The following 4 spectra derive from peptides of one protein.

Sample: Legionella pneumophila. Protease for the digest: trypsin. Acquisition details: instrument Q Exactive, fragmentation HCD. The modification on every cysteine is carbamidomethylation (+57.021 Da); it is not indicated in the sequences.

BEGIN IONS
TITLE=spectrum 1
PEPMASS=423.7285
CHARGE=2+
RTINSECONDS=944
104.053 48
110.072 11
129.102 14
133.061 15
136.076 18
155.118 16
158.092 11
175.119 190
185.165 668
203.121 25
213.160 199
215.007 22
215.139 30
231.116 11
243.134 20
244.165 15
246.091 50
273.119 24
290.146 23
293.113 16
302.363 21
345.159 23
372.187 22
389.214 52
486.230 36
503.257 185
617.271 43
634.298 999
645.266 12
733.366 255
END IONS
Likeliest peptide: IVMNVDR [very strong]
Identified fragments: y5+ = 634.298, a2+ = 185.165, y6+ = 733.366, b2+ = 213.160, y1+ = 175.119, y4+ = 503.257, y3+ = 389.214, int MN = 246.091, imm. M = 104.053, y5-NH3+ = 617.271, y4-NH3+ = 486.230, int VM-CO = 203.121, y2-NH3+ = 273.119, y2+ = 290.146, int VMN = 345.159, y3-NH3+ = 372.187, y1-NH3+ = 158.092, int VM = 231.116

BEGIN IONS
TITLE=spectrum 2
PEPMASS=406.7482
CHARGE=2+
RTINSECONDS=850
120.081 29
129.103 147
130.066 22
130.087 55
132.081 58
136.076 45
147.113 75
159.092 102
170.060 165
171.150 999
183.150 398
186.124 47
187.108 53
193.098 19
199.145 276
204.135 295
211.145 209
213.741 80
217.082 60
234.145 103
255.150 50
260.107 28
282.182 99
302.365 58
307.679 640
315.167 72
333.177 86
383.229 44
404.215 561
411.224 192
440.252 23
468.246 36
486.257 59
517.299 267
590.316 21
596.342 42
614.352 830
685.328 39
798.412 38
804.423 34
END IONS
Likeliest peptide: VVPIAEGK [very strong]
Identified fragments: a2+ = 171.150, y6+ = 614.352, y6++ = 307.679, y4+ = 404.215, int PI-CO = 183.150, y2+ = 204.135, b2+ = 199.145, y5+ = 517.299, int PI = 211.145, int PIAE = 411.224, y1-H2O+ = 129.103, int PIA = 282.182, y3+ = 333.177, y1+ = 147.113, y3-H2O+ = 315.167, y1-NH3+ = 130.087, y2-NH3+ = 187.108, y2-H2O+ = 186.124, y6-H2O+ = 596.342, int PIAEG = 468.246

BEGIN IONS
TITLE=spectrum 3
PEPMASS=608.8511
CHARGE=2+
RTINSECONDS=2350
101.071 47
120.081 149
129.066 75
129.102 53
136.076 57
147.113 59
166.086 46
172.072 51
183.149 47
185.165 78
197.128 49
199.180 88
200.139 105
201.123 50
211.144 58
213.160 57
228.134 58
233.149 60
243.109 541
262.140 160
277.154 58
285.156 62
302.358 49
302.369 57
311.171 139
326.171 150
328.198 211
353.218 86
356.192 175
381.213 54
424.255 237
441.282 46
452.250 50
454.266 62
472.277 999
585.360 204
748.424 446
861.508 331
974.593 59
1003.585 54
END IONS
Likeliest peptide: AGNLLYLPLDK [very strong]
Identified fragments: y4+ = 472.277, b3+ = 243.109, y6+ = 748.424, y7+ = 861.508, a4+ = 328.198, y5+ = 585.360, b4+ = 356.192, y2+ = 262.140, int PLD = 326.171, int NL-CO = 200.139, b2+ = 129.066, y4-H2O+ = 454.266, int GNL = 285.156, y8+ = 974.593, y1+ = 147.113, int LY = 277.154, int NL = 228.134, int LP = 211.144, imm. Y = 136.076, y1-H2O+ = 129.102, int GN = 172.072, b5-NH3+ = 452.250, a2+ = 101.071, int LP-CO = 183.149

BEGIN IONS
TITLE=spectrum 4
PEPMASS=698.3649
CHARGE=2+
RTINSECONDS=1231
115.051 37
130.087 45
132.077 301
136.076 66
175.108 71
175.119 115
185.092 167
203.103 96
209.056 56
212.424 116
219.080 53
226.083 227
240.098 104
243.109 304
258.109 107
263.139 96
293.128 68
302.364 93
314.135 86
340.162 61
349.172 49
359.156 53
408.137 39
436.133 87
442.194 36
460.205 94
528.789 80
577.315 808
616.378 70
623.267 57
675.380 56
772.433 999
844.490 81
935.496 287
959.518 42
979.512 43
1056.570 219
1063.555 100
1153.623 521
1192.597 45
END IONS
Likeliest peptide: NQPPDLDEALKR [very strong]
Identified fragments: y10++ = 577.315, y10+ = 1153.623, b2+ = 243.109, b2-NH3+ = 226.083, y9+ = 1056.570, y1+ = 175.119, y7+ = 844.490, y9++ = 528.789, y5+ = 616.378, b3+ = 340.162, y8+ = 959.518
Another precursor seems to contribute: TTEQYPSSLVNR, 2+, precursor 697.85. Ions: b2+ = 203.103, b4+ = 460.205, b5+ = 623.267, y6+ = 675.380, y7+ = 772.433, y8+ = 935.496, y9+ = 1063.555, y10+ = 1192.597

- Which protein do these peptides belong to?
  Protein HflK (hflK, A0A378K252).

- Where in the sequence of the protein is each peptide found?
  NQPPDLDEALKR (17-28), IVMNVDR (110-116), VVPIAEGK (252-259), AGNLLYLPLDK (324-334).

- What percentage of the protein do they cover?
  10% coverage, from 38 of 380 residues.